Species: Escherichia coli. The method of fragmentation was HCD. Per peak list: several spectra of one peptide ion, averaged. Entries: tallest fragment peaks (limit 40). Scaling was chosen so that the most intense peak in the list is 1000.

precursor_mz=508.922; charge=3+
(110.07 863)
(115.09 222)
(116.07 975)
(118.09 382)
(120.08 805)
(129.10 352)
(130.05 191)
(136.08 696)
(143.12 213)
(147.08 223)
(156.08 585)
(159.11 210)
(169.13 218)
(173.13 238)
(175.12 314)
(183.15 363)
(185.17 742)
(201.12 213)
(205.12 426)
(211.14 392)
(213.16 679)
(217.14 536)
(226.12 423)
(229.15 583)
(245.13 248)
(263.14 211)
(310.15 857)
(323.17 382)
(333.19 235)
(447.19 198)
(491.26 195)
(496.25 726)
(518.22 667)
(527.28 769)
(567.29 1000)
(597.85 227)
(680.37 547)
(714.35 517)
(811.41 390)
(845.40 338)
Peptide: PGYEAPVMLAYSAR - 99%
Modifications: none; Calculated monoisotopic mass: 1523.7442 Da; Explained intensity: 31%; Bond coverage: 8 of 13; Protein match: Glutamine synthetase (glnA, P0A9C5); Order not fixed by the main ion series: P1-E4, P6-V7, S12-A13
Ions assigned:
175.12,y1
333.19,y3
496.25,y4
567.29,y5
680.37,y6
811.41,y7
447.19,b4
518.22,b5
714.35,b7
845.40,b8
136.08,Imm-Y